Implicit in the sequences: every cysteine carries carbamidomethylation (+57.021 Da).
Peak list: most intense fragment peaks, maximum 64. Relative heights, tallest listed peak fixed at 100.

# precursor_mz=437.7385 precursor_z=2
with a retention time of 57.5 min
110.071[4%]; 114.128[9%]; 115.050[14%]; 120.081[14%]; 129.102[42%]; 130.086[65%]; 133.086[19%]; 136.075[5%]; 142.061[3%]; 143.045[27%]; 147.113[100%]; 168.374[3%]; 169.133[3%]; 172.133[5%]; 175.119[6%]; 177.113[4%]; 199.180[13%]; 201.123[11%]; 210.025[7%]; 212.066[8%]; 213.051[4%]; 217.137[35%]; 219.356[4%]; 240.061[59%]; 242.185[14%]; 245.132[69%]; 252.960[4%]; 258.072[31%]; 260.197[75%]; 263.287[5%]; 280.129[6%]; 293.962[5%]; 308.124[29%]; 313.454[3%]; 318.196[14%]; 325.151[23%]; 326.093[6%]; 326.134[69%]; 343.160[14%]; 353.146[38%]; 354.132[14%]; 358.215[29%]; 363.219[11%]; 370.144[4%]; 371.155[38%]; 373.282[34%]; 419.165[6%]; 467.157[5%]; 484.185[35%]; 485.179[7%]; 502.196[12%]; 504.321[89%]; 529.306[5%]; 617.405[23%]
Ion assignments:
147.113,y1+ +K
260.197,y2+ +I
373.282,y3+ +L
504.321,y4+ +M
617.405,y5+ +I
143.045,b1+ +(+27.99)-N
258.072,b2+ +D
371.155,b3+ +I
502.196,b4+ +M
129.102,y1-H2O+
130.086,y1-NH3+
242.185,y2-H2O+
240.061,b2-H2O+
353.146,b3-H2O+
354.132,b3-NH3+
484.185,b4-H2O+
115.050,a1+
343.160,a3+
217.137,internal-IM-CO
245.132,internal-IM
358.215,internal-IML
Peptide: (+27.99)-NDIMLIK, probability 0.70 / (+27.99)-NDIMLLK, probability 0.15 / something unlisted, probability 0.15
The sequence fits with Ile and with Leu.
Precursor neutral mass: 873.462 Da

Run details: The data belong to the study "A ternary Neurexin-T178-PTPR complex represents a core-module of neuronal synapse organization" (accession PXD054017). Species in the dataset: Mus musculus and Rattus norvegicus. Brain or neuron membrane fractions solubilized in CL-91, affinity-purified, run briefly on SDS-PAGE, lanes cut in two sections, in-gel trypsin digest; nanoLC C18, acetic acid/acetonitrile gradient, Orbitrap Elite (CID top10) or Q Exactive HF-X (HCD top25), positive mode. Sample details: genotype: T178B knockdown (shRNA); treatment: affinity purification with anti-PTPRS; method: Q Exactive HF-X, HCD top25. For digestion, trypsin was used.